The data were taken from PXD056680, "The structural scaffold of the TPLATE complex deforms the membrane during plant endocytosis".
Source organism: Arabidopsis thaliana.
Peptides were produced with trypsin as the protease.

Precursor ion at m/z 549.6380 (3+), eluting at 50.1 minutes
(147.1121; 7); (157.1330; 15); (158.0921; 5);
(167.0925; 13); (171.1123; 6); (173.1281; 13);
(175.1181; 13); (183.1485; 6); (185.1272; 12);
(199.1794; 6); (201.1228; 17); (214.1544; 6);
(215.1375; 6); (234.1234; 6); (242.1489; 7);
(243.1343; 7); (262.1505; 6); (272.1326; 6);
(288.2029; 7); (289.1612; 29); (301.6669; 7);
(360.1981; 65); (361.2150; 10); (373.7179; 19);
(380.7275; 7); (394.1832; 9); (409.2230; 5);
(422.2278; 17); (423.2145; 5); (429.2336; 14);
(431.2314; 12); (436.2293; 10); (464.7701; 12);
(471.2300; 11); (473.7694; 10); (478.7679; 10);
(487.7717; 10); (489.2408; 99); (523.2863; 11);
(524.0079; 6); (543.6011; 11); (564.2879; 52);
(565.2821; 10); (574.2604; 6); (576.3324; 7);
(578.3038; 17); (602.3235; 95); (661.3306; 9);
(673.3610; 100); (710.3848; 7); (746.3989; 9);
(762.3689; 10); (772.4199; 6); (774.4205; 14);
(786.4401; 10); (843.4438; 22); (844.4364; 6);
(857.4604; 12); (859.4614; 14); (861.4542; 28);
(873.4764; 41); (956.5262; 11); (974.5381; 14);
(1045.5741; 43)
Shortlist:
- AVAH(+57.02)QPISIAIEAGGR	85%
Modifications: carbamidomethylation on H4 | Chemical formula: C71H119N23O22 | Intensity explained: 76% | Residues the ladder does not order: A1-V2, P6-I7
Peak annotations:
- y1, 175.1181
- y3, 289.1612
- y4, 360.1981
- y5, 489.2408
- y6, 602.3235
- y6²⁺, 301.6669
- y7, 673.3610
- y8, 786.4401
- y9, 873.4764
- b2, 171.1123
- b3, 242.1489
- b4, 436.2293
- b5, 564.2879
- b7, 774.4205
- b8, 861.4542
- b8²⁺, 431.2314
- b9, 974.5381
- b9²⁺, 487.7717
- b10, 1045.5741
- b10²⁺, 523.2863
- y1-NH3, 158.0921
- y3-NH3, 272.1326
- y5-H2O, 471.2300
- b8-H2O, 843.4438
- b8-H2O²⁺, 422.2278
- b9-H2O, 956.5262
- b9-H2O²⁺, 478.7679
- a3, 214.1544
- internal-IA-CO, 157.1330
- internal-IS-CO, 173.1281
- internal-IA, 185.1272
- internal-IS, 201.1228
- internal-IE-CO, 215.1375
- internal-IE, 243.1343
- internal-AH(+57.02)Q, 394.1832